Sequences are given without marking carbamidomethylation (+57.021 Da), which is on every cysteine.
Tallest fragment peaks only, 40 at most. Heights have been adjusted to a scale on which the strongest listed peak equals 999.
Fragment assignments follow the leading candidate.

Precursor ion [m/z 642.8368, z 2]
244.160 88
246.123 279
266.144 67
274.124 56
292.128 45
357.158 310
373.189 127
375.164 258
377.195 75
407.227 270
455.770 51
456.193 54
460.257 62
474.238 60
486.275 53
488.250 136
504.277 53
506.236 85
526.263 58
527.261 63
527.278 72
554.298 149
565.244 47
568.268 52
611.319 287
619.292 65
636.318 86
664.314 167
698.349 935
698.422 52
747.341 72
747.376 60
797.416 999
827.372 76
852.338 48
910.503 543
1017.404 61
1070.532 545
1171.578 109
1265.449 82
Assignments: y(3)+ +YPK at 407.23; y(4)+ +F at 554.30; y(5)+ +G at 611.32; y(6)+ +S at 698.35; y(7)+ +V at 797.42; y(8)+ +L at 910.50; y(9)+ +C at 1070.53; y(10)+ +T at 1171.58; b(3)+ +LTC at 375.16; b(4)+ +L at 488.25; y(9)-NH3++ at 527.26; b(3)-H2O+ at 357.16; a(4)+ at 460.26; internal-CL at 274.12; internal-SGF at 292.13; internal-CLV at 373.19; internal-TCLV at 474.24
Candidate sequences:
1. LTCLVSGFYPK, probability 99%
PTMs: only the fixed ones
Molecular formula: C60H93N13O16S
Precursor error: +0.5 ppm
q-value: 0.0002
Neutral mass: 1283.659 Da
Order taken from the database: Y9-K11

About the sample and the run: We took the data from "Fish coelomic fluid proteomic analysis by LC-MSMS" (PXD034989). Proteins were digested with trypsin. MS used: timsTOF Pro.